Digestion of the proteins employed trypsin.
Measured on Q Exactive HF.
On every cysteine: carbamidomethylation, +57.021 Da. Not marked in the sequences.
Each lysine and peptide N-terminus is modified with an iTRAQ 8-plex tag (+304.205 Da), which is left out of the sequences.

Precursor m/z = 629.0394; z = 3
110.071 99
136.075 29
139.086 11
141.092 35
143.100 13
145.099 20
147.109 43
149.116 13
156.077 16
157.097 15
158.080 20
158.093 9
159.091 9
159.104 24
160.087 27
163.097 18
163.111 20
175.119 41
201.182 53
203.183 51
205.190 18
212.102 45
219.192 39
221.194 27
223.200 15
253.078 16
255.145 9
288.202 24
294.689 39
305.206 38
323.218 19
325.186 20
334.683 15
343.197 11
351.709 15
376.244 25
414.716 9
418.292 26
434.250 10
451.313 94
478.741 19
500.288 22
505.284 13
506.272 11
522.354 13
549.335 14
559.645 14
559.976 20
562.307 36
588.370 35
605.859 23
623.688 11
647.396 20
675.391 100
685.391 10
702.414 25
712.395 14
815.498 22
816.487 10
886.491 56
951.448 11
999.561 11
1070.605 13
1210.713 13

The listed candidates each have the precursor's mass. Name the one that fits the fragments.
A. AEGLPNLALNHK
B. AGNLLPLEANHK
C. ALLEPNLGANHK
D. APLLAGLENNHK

Candidate A. b and y ions that find a matching peak: 15 for A, 6 for B, 6 for C and 6 for D.

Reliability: very strong, 99%
Assigned peaks:
- Imm-H, 110.07
- y2++, 294.69
- intact tag, 305.21
- internal-LPN, 325.19
- y3-NH3++, 343.20
- y3++, 351.71
- b1, 376.24
- y1, 451.31
- b2, 505.28
- b3, 562.31
- y2, 588.37
- y8++, 605.86
- a4, 647.40
- b4, 675.39
- y3-NH3, 685.39
- y3, 702.41
- y4, 815.50
- b6, 886.49
- b7, 999.56
- b8, 1070.61
- y8, 1210.71